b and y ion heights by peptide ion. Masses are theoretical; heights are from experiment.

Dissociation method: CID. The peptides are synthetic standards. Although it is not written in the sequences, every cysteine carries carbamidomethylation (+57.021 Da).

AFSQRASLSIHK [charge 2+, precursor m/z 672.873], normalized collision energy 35
219.11 1 b2
284.17 9 y2
306.14 1 b3
331.17 1 b6++
378.22 1 y7++
397.26 3 y3
431.23 1 b8++
434.20 1 b4
456.27 1 y8++
474.75 2 b9++
484.29 8 y4
520.30 1 y9++
531.29 1 b10++
563.82 6 y10++
590.30 9 b5
597.37 4 y5
599.82 68 b11++
637.35 4 y11++
661.34 4 b6
684.40 2 y6
748.37 5 b7
755.44 3 y7
861.46 14 b8
911.54 1 y8
948.49 14 b9
1039.60 1 y9
1061.57 100 b10
1126.63 2 y10
1198.63 14 b11

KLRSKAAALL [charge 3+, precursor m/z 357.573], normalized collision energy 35
132.10 11 y1
242.19 1 b2
243.16 1 b4++
245.19 2 y2
293.70 1 y6++
307.21 1 b5++
316.22 1 y3
342.73 12 b6++
378.25 1 b7++
398.29 1 b3
413.77 6 b8++
415.27 1 y8++
458.30 1 y5
470.31 100 b9++
485.32 1 b4
586.39 1 y6
613.41 1 b5
673.42 1 y7
684.45 1 b6
755.49 1 b7
826.53 1 b8

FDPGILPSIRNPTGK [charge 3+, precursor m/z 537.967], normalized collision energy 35
204.13 1 y2
263.10 17 b2
305.18 1 y3
336.69 1 y6++
360.16 1 b3
393.24 1 y7++
402.23 1 y4
417.18 1 b4
436.75 1 y8++
485.28 4 y9++
516.28 1 y5
530.26 4 b5
541.82 1 y10++
548.81 1 b10++
598.36 2 y11++
626.87 8 y12++
643.34 1 b6
654.36 1 b12++
672.38 1 y6
675.40 100 y13++
732.91 3 y14++
740.40 1 b7
785.46 1 y7
827.43 1 b8
872.49 1 y8
969.55 1 y9

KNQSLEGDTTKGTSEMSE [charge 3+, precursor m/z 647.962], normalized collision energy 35
186.11 1 b3++
235.09 12 y2
243.15 1 b2
350.68 1 b6++
366.13 6 y3
371.20 1 b3
379.20 1 b7++
436.71 1 b8++
458.24 1 b4
485.21 1 y9++
487.23 3 b9++
495.18 3 y4
535.74 2 y10++
537.76 2 b10++
571.32 2 b5
582.21 7 y5
593.25 11 y11++
601.80 9 b11++
621.76 3 y12++
630.31 10 b12++
680.84 22 b13++
683.26 1 y6
686.28 1 y13++
700.36 2 b6
724.35 10 b14++
740.28 6 y7
742.82 1 y14++
757.38 1 b7
786.34 1 y15++
788.88 39 b15++
850.37 1 y16++
854.40 100 b16++
868.37 3 y8
872.41 2 b8
897.91 79 b17++
907.39 4 y17++
969.42 2 y9
973.46 1 b9
1070.47 1 y10
1074.51 2 b10
1242.52 1 y12
1371.56 1 y13
1447.70 1 b14

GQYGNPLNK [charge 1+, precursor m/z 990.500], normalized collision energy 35
349.15 1 b3
374.24 3 y3
406.17 1 b4
471.29 100 y4
520.22 6 b5
585.34 13 y5
617.27 4 b6
642.36 27 y6
730.35 31 b7
805.42 52 y7
844.39 30 b8
933.48 1 y8

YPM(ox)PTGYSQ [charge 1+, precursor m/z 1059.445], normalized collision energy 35
397.17 1 y3
408.16 2 b3
454.19 2 y4
505.21 1 b4
555.24 3 y5
606.26 8 b5
652.29 100 y6
663.28 14 b6
799.33 29 y7
826.34 46 b7
896.38 16 y8
913.38 27 b8

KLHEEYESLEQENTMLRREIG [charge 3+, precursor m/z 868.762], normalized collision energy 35
242.19 1 b2
318.17 1 y3
319.17 1 b5++
372.23 1 y6++
379.25 3 b3
400.70 1 b6++
465.22 1 b7++
474.27 1 y4
488.27 1 y8++
508.29 2 b4
545.30 8 y9++
565.28 1 b9++
609.82 1 y10++
630.37 1 y5
637.33 3 b5
673.85 14 y11++
738.37 4 y12++
743.45 1 y6
758.35 4 b12++
800.39 6 b6
815.37 3 b13++
838.43 26 y14++
874.49 1 y7
902.95 13 y15++
929.44 3 b7
931.42 1 b15++
975.54 2 y8
984.48 42 y16++
987.96 1 b16++
1016.47 1 b8
1049.00 65 y17++
1066.01 1 b17++
1089.58 2 y9
1113.52 100 y18++
1129.55 1 b9
1144.06 1 b18++
1182.05 50 y19++
1208.58 1 b19++
1218.63 1 y10
1238.59 20 y20++
1258.59 3 b10
1346.68 1 y11
1386.65 1 b11
1475.73 1 y12
1515.70 1 b12
1629.74 1 b13
1675.84 1 y14
1861.83 1 b15

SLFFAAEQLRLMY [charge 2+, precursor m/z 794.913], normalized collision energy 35
313.12 7 y2
348.19 1 b3
412.23 1 y6++
426.21 7 y3
495.26 1 b4
512.27 1 y8++
547.79 1 y9++
566.30 3 b5
582.31 88 y4
582.31 88 b10++
637.33 2 b6
638.86 100 b11++
694.86 3 y11++
695.39 27 y5
704.38 83 b12++
751.40 1 y12++
766.38 8 b7
823.45 5 y6
894.44 5 b8
952.49 6 y7
1007.52 17 b9
1023.53 6 y8
1094.57 4 y9
1163.62 37 b10
1241.63 2 y10
1276.70 46 b11
1388.70 1 y11
1407.75 3 b12

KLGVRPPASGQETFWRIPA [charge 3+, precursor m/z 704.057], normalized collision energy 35
242.19 1 b2
299.21 1 b3
300.19 2 y3
321.69 1 y5++
326.22 1 b6++
395.22 1 y6++
398.28 1 b4
410.26 1 b8++
453.78 1 b9++
456.29 6 y4
482.29 2 b10++
510.27 1 y8++
546.32 9 b11++
554.38 4 b5
574.30 1 y9++
602.81 5 y10++
610.84 19 b12++
642.37 46 y5
646.33 2 y11++
651.43 2 b6
661.36 13 b13++
681.84 2 y12++
730.37 1 y13++
734.90 6 b14++
748.48 1 b7
778.90 5 y14++
789.44 13 y6
819.52 3 b8
827.94 8 b15++
856.95 7 y15++
890.49 17 y7
905.99 19 b16++
906.48 19 y16++
906.55 19 b9
934.99 84 y17++
962.53 68 b17++
963.57 33 b10
991.53 100 y18++
1011.06 1 b18++
1019.53 7 y8
1091.63 2 b11
1147.59 1 y9
1204.61 1 y10
1220.67 1 b12
1291.64 1 y11
1321.72 1 b13
1362.68 1 y12
1468.79 1 b14
1556.79 1 y14

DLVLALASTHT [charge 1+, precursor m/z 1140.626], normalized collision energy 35
328.19 2 b3
358.17 2 y3
441.27 5 b4
445.20 15 y4
512.31 29 b5
516.24 21 y5
625.39 43 b6
629.33 19 y6
696.43 100 b7
700.36 22 y7
783.46 17 b8
813.45 18 y8
884.51 7 b9
912.51 8 y9
1021.57 61 b10
1025.60 23 y10

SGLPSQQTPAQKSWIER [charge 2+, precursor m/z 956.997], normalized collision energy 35
304.16 1 y2
355.20 1 b4
417.25 2 y3
442.23 1 b5
509.28 1 y8++
557.80 1 y9++
570.29 1 b6
603.32 5 y4
608.33 1 y10++
612.32 1 b12++
672.36 1 y11++
690.36 13 y5
698.35 2 b7
736.39 2 y12++
779.90 2 y13++
799.39 4 b8
805.42 1 b15++
818.45 7 y6
828.43 100 y14++
869.94 1 b16++
896.45 1 b9
913.48 2 y16++
946.51 3 y7
967.48 1 b10
1017.55 2 y8
1095.54 2 b11
1114.60 45 y9
1215.65 18 y10
1223.64 2 b12
1310.67 1 b13
1343.71 8 y11
1471.77 2 y12
1496.75 1 b14
1558.80 1 y13
1609.83 1 b15
1655.85 1 y14
1738.88 2 b16
1768.93 1 y15

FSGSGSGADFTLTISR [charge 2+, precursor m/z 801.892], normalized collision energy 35
235.11 5 b2
262.15 23 y2
292.13 1 b3
375.24 22 y3
379.16 9 b4
436.18 7 b5
476.28 81 y4
512.28 2 y9++
523.21 8 b6
580.24 4 b7
584.30 1 y11++
589.37 50 y5
651.27 15 b8
656.33 16 y13++
684.84 46 y14++
690.41 56 y6
728.36 16 y15++
766.30 32 b9
837.48 52 y7
913.37 12 b10
952.51 96 y8
1014.42 8 b11
1023.55 35 y9
1080.57 100 y10
1127.50 15 b12
1167.60 39 y11
1224.62 42 y12
1228.55 7 b13
1311.65 9 y13
1341.63 8 b14
1368.68 8 y14
1428.66 3 b15
1455.71 3 y15

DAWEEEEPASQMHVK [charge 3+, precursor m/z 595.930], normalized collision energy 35
187.07 5 b2
192.12 1 y3++
246.18 1 y2
365.19 1 y6++
373.15 10 b3
383.24 1 y3
449.23 6 y8++
502.19 7 b4
513.76 3 y9++
514.28 4 y4
578.28 23 y10++
631.24 4 b5
642.80 37 y11++
707.32 100 y12++
729.37 2 y6
760.28 2 b6
770.80 2 b13++
800.36 97 y13++
800.41 97 y7
820.34 4 b14++
835.88 1 y14++
889.32 2 b7
897.46 2 y8
986.37 1 b8
1026.50 1 y9
1057.41 1 b9
1144.44 1 b10
1155.55 1 y10
1284.59 1 y11
1413.63 1 y12

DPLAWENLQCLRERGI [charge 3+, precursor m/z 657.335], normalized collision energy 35
213.09 1 b2
315.69 1 y5++
326.17 11 b3
345.22 1 y3
372.23 1 y6++
397.21 14 b4
452.25 2 y7++
474.27 1 y4
516.27 3 y8++
572.82 2 y9++
583.29 6 b5
629.84 10 y10++
630.37 10 y5
694.36 26 y11++
712.33 3 b6
743.45 1 y6
748.87 1 b12++
787.40 100 y12++
822.92 60 y13++
826.37 1 b7
879.46 15 y14++
891.44 1 b14++
903.48 1 y7
919.95 1 b15++
927.99 1 y15++
939.46 1 b8
1031.54 1 y8
1067.52 1 b9
1227.55 1 b10